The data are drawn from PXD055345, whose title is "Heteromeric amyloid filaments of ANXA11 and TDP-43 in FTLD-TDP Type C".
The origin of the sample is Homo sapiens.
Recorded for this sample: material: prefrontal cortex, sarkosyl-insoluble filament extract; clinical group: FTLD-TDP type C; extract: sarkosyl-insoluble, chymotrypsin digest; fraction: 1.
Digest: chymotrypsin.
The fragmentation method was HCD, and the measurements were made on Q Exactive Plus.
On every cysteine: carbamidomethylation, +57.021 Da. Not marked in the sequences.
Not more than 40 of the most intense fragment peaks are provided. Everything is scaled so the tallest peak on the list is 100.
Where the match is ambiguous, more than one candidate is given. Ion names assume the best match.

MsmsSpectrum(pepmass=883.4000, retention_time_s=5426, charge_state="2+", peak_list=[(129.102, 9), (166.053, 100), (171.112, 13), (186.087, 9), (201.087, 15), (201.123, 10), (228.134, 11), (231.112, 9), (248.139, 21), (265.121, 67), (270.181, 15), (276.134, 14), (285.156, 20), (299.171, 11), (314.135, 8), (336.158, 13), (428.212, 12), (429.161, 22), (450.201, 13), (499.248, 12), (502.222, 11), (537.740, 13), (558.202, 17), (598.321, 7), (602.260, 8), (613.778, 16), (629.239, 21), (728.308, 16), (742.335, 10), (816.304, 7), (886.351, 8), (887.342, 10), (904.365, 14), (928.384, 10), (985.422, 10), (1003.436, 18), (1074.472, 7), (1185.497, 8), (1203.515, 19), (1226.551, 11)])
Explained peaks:
166.053	y1
265.121	y2
336.158	y3
450.201	y4
276.134	b2
904.365	b8
1003.436	b9
1074.472	b10
1203.515	b11
201.123	y2-CH4SO
816.304	b7-NH3
886.351	b8-H2O
887.342	b8-NH3
985.422	b9-H2O
1185.497	b11-H2O
248.139	a2
171.112	internal AV
186.087	internal NA
201.087	internal EA
228.134	internal IN
285.156	internal NAV
299.171	internal INA
314.135	internal PTD
428.212	internal AEIN
429.161	internal PTDD
558.202	internal PTDDE
629.239	internal PTDDEA
Peptide candidates: {"QFPTDDEAVAEINAVM[Oxidation]": "99%"}
Calculated monoisotopic mass: 1764.7876 Da
Precursor error: -1.2 ppm
Intensity explained: 77%
Species: Homo sapiens
Residues whose order the peaks leave open: Q1-F2, P3-A8